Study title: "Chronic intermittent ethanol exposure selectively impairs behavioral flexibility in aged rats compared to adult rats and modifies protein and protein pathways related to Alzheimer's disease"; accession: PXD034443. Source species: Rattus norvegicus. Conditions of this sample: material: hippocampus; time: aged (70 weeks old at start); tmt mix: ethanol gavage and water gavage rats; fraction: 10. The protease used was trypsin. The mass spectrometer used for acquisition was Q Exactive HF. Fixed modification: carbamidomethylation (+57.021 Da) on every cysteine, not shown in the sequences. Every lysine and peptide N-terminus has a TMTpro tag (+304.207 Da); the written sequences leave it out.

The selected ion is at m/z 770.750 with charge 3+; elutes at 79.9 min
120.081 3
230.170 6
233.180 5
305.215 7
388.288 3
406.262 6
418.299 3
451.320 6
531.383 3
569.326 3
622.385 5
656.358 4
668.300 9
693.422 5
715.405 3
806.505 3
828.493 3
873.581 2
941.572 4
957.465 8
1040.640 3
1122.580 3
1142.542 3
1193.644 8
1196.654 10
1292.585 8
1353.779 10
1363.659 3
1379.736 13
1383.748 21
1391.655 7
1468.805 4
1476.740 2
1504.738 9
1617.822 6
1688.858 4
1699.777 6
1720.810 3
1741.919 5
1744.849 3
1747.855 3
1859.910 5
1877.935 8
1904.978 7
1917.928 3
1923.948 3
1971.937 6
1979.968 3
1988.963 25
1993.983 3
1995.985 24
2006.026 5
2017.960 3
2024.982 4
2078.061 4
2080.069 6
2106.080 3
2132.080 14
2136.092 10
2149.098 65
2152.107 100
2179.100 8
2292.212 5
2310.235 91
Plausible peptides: unidentified
Observed mass: 2309.228 Da